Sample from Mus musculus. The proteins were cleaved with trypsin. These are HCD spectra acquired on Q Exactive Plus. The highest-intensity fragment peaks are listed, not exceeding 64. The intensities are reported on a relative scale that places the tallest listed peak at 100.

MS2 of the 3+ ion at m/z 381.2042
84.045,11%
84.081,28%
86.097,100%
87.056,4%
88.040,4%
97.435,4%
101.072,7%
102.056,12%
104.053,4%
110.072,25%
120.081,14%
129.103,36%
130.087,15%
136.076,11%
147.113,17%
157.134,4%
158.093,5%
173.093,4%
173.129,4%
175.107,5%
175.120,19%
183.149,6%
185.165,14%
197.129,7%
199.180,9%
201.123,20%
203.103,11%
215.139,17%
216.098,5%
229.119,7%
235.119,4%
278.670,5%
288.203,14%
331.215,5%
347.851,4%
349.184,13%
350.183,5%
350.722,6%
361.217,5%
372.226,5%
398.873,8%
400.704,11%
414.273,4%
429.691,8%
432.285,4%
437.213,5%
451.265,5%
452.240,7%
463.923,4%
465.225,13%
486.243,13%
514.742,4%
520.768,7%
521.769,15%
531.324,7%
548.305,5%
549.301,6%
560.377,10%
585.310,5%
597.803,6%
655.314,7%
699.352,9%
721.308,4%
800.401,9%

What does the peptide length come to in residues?
The peptide has 10 residues.

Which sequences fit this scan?
VEITNVHSSR 99%

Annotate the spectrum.
* 86.097 = imm L/I
* 110.072 = imm H
* 201.123 = a2
* 175.120 = y1
* 521.769 = y9 2+
* 486.243 = y4
* 349.184 = y3
* 102.056 = imm E
* 84.045 = imm E-H2O
* 400.704 = y7 2+
* 699.352 = y6
* 800.401 = y7
* 229.119 = b2
* 158.093 = y1-NH3
* 350.183 = y6 2+
* 585.310 = y5
* 87.056 = imm N

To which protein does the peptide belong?
Tudor domain-containing protein 7 (Tdrd7, Q8K1H1), residues 709 to 718.

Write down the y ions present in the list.
y1, y3, y4, y5, y6, y7 and y9.

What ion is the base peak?
The peak at m/z 86.097 is imm L/I: the immonium ion of leucine or isoleucine.